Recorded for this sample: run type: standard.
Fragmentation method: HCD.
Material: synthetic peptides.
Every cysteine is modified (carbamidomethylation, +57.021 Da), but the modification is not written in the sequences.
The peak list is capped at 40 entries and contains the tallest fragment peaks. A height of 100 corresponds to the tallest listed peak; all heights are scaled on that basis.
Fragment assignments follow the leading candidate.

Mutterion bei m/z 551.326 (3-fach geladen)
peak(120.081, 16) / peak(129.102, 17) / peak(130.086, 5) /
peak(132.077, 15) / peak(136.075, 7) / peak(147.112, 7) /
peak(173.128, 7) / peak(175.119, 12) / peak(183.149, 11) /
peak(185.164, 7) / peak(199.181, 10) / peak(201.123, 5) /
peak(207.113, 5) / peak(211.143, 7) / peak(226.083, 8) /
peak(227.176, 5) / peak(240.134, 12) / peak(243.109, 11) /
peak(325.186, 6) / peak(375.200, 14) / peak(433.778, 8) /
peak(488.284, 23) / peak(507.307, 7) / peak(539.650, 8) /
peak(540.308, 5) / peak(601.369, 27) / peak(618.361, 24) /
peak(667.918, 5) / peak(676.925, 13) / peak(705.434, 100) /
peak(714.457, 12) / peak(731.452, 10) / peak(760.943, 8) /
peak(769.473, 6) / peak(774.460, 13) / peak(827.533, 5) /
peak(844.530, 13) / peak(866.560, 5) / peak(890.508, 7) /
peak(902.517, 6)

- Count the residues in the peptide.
  The peptide is 16 residues long.

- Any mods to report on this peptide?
  No modification to report.

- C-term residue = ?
  Arginine (R).

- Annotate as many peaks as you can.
  y1+ = 175.119, y3+ = 375.200, y4+ = 488.284, y5+ = 601.369, y6+ = 714.457, y7+ = 827.533, y13++ = 676.925, y14++ = 705.434, b2+ = 243.109, y13-H2O++ = 667.918, b2-NH3+ = 226.083, int LL-CO = 199.181, int LL = 227.176

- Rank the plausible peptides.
  NQGGGARALLLLLAER
P(correct): 0.99
Not ruled out: n/a